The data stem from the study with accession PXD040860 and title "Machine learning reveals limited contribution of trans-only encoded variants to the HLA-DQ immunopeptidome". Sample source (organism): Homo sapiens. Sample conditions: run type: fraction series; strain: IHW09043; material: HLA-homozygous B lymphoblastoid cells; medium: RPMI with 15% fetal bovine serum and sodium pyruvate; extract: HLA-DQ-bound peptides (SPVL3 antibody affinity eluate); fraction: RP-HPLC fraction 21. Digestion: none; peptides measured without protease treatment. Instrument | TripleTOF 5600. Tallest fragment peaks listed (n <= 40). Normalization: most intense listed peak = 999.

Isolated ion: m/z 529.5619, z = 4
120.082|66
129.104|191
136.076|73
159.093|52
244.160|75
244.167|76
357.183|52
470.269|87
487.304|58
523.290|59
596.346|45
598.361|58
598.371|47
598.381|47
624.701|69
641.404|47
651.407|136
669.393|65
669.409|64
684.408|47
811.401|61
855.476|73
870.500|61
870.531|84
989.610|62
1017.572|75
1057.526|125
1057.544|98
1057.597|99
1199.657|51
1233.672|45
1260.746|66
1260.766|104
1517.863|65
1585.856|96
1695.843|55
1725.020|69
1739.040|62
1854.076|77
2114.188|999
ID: ERALKAWSVARLSQKFPK (prob. 90%)
Modified residues: none
Formula: C97H159N29O24
Source protein: Albumin (ALB, P02769)
Measured neutral mass: 2114.218 Da
Assignments:
129.104 → y(1)-H2O
1057.597 → y(9)-NH3
470.269 → b(4)
1854.076 → b(16)-H2O
244.167 → y(2)
855.476 → b(7)
1725.020 → b(15)
624.701 → b(16) 3+
120.082 → Imm-F
1260.746 → y(11)
1517.863 → y(13)
669.409 → b(6)
159.093 → Imm-W
357.183 → b(3)
598.371 → b(5)